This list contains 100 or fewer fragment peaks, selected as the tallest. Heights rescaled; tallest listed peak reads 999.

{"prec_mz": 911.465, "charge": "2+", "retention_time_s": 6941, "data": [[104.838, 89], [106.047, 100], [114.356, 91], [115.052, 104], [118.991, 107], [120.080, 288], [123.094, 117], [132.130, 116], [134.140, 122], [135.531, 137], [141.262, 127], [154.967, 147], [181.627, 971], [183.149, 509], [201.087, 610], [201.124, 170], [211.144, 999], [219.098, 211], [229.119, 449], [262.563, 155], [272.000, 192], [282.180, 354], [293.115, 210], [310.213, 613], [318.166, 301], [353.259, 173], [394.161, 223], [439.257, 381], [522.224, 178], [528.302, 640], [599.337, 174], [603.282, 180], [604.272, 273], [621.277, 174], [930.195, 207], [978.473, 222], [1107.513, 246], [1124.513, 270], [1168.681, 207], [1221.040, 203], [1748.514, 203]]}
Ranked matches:
- QTYEVVEQFVAPLVEA (confidence 90%)
Modified residues: none
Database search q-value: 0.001
Source protein: DEAD-box ATP-dependent RNA helicase 35 (RH35, Q9LU46)
Position in protein: 237-252
Organism: Arabidopsis thaliana
Specificity: one end was not made by the enzyme
Order not fixed by the main ion series: Q1-E4, V6-F9, P12-L13, E15-A16
Fragment matches: 120.080 -> Imm-F, 201.087 -> y_2-H2O, 219.098 -> y_2, 282.180 -> internal-APL, 310.213 -> internal-PLV, 318.166 -> y_3, 394.161 -> internal-TYE, 439.257 -> internal-PLVE, 522.224 -> b_4, 528.302 -> y_5, 599.337 -> y_6, 603.282 -> b_5-H2O, 604.272 -> b_5-NH3, 621.277 -> b_5, 1107.513 -> b_9-NH3, 1124.513 -> b_9

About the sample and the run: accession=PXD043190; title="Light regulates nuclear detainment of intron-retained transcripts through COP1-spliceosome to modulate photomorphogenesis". The sample comes from Arabidopsis thaliana. The sample: genotype: DCS2 overexpression (YFP tag); treatment: immunoprecipitation bait DCS2 (YFP tag). The protease used was trypsin. Instrument used: Orbitrap Fusion. Fragmentation used: HCD.